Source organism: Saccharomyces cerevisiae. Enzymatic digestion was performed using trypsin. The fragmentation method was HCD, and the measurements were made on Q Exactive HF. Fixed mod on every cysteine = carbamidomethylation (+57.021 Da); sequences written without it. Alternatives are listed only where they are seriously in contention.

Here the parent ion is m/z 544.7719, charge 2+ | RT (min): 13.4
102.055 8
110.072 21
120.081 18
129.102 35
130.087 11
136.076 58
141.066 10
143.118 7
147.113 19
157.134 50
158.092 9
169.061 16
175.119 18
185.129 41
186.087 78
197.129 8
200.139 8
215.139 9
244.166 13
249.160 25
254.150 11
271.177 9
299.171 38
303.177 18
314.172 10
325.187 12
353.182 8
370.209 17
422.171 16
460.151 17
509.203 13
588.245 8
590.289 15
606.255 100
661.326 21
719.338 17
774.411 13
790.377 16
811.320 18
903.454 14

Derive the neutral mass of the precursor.
It comes to 1087.529 Da, via (m/z − 1.00728) × 2.

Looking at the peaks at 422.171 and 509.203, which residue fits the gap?
The step is 87.032; serine (S) has residue mass 87.032 and matches it.

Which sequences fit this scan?
* ANIAIPSCDK (0.99)

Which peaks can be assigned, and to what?
129.102 → y1-H2O
130.087 → y1-NH3
147.113 → y1
157.134 → internal IA-CO
158.092 → a2
169.061 → b2-NH3
185.129 → internal IA
186.087 → b2
271.177 → a3
299.171 → b3
353.182 → b4-NH3
370.209 → b4
422.171 → y3
460.151 → internal PSCD
509.203 → y4
588.245 → y5-H2O
606.255 → y5
719.338 → y6
790.377 → y7
903.454 → y8

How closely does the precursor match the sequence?
Calculation gives m/z 544.7739, hence an error of -3.6 ppm.

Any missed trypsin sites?
There are none.